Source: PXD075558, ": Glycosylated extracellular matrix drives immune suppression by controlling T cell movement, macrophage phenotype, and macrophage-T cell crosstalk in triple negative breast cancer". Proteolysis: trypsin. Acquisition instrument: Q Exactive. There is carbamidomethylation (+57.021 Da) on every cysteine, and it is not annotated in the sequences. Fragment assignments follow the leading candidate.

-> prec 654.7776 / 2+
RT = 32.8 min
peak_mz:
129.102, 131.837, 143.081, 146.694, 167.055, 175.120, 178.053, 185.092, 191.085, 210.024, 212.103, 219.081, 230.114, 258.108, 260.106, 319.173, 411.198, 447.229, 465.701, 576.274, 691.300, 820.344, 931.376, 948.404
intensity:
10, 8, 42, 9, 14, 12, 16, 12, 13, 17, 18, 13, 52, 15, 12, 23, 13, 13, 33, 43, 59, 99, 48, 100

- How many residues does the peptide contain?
  12 residues.

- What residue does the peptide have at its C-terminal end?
  Arginine, written R.

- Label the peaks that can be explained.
  * 175.120 = y1 +R
* 319.173 = y3 +SG
* 447.229 = y4 +Q
* 576.274 = y5 +E
* 691.300 = y6 +D
* 820.344 = y7 +E
* 948.404 = y8 +Q
* 143.081 = b2 +AA
* 230.114 = b3 +S
* 931.376 = y8-NH3
* 465.701 = y8-H2O^2+
* 212.103 = b3-H2O
* 191.085 = internal SM-CO
* 219.081 = internal SM
* 258.108 = internal QE
* 260.106 = internal MQ

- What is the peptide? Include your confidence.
  AASMQEDEQSGR (confidence 99%)

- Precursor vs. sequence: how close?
  We calculate m/z 654.7779, so the error is -0.4 ppm.

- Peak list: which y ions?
  y1, y3, y4, y5, y6, y7 and y8.